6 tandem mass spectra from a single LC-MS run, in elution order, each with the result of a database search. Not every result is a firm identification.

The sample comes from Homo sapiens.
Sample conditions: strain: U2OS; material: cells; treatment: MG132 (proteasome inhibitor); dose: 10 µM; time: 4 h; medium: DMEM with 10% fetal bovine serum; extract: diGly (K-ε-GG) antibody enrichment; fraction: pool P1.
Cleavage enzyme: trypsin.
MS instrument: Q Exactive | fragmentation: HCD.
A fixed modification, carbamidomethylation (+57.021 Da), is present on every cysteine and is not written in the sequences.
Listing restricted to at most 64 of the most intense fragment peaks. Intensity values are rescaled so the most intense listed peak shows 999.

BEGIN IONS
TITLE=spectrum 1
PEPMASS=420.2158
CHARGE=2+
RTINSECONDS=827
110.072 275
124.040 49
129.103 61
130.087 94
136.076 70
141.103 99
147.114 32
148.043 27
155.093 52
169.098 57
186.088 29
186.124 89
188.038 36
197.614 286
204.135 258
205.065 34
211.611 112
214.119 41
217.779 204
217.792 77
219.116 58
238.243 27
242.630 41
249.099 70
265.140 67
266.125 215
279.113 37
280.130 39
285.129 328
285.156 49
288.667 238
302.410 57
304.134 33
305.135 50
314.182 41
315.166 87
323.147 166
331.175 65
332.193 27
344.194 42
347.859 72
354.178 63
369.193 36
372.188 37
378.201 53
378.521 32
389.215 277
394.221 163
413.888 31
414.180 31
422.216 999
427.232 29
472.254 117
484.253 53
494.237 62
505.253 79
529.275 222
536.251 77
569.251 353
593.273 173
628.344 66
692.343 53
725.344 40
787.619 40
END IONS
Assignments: nothing assigned
Best candidate: no confident match

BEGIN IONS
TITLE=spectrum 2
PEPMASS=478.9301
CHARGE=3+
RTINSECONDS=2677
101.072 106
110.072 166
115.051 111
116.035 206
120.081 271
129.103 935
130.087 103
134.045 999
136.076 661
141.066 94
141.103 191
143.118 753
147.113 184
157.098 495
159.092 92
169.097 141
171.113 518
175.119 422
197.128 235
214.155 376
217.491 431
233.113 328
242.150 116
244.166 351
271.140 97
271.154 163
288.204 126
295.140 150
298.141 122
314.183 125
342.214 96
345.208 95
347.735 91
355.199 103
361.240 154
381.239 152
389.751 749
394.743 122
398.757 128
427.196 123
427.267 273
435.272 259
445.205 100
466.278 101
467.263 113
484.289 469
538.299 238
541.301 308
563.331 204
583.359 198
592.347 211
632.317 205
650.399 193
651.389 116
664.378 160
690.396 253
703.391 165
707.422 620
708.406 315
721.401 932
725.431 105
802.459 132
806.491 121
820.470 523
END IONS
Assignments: y1 175.12, y2 288.20, y3 435.27, y4 563.33, y5 664.38, y6 721.40, y7 820.47, b2 171.11, y6-H2O 703.39, y7-H2O 802.46, a2 143.12, int. DSK(+114.04)-H2O 427.20, int. DSK(+114.04) 445.21, immonium Q 101.07, immonium F 120.08
Best candidate: VADSK(+114.04)VGTQFIR [0.99]
PTMs: a diglycine remnant of ubiquitin on K5; Bond coverage: 8 of 11; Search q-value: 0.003

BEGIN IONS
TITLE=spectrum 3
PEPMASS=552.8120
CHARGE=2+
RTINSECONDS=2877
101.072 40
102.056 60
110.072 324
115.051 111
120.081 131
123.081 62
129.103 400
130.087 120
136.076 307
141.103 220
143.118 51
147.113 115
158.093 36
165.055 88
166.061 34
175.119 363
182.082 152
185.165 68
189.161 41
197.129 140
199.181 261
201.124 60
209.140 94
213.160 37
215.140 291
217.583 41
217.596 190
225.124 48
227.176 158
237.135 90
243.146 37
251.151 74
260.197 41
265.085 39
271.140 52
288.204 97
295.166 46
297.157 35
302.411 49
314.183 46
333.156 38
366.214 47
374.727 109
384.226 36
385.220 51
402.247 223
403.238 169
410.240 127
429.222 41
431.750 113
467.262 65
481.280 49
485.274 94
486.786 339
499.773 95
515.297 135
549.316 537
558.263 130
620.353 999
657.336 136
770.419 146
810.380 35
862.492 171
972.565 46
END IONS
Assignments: y1 175.12, y2 288.20, y3 402.25, y4 549.32, y5 620.35, y6 862.49, y6^2 431.75, b3 485.27, y1-NH3 158.09, y3-NH3 385.22, b2-H2O 225.12, b3-H2O 467.26, a1 102.06, a2 215.14, int. AFN 333.16, immonium F 120.08
Best candidate: ELK(+114.04)AFNIR [0.95]
PTMs: a diglycine remnant of ubiquitin on K3; Bond coverage: 6 of 7; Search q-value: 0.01

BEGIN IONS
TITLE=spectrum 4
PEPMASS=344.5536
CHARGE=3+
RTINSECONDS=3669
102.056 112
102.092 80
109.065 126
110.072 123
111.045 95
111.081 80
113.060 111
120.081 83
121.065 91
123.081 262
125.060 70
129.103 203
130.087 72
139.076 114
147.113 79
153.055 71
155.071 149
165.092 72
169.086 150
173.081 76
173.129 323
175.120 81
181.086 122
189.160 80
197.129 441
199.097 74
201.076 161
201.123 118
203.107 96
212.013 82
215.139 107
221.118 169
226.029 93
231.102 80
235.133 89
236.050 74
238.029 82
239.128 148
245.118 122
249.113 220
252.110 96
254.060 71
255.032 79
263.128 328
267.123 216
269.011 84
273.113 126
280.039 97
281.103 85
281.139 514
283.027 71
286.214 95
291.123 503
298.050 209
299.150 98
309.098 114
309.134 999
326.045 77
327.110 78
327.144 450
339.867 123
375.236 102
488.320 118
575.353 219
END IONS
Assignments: nothing assigned
Best candidate: no confident match

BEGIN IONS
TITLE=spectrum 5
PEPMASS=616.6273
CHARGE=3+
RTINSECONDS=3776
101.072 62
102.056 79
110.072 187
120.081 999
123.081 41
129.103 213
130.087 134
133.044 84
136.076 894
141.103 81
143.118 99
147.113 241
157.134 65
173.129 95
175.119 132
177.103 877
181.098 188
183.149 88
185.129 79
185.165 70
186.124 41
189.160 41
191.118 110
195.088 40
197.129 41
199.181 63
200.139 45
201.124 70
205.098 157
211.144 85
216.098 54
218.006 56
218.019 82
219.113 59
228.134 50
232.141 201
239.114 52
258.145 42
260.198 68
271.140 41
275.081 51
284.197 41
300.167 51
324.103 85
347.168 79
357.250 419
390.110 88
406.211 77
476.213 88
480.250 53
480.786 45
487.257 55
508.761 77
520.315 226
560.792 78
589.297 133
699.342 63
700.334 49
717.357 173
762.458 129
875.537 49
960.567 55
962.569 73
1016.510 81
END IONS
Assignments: y1 147.11, y2 260.20, y3 357.25, y4 520.32, y5 762.46, y6 875.54, y7 962.57, b2 205.10, y1-H2O 129.10, y1-NH3 130.09, a2 177.10, int. SI-CO 173.13, int. PL-CO 183.15, int. SI 201.12, int. PL 211.14, int. CN 275.08, int. YC 324.10, int. CND 390.11, int. K(+114.04)Y 406.21, immonium E 102.06, immonium F 120.08, immonium C(cam) 133.04, immonium Y 136.08
Best candidate: GFYCNDESIK(+114.04)YPLK [0.99]
PTMs: a diglycine remnant of ubiquitin on K10; Bond coverage: 8 of 13; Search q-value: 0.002

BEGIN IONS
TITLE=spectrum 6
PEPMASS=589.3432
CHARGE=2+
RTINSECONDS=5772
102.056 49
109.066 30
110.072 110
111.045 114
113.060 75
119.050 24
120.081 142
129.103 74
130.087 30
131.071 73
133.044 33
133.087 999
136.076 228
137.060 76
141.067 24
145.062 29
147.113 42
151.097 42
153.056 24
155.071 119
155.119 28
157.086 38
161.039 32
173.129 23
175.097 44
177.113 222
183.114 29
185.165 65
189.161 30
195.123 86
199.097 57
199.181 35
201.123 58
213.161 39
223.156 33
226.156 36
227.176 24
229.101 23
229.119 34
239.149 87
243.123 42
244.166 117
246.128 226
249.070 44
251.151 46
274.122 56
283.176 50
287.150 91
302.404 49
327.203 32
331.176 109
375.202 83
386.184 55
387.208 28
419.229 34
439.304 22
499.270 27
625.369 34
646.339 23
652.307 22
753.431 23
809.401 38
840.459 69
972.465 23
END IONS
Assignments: nothing assigned
Best candidate: no reliable match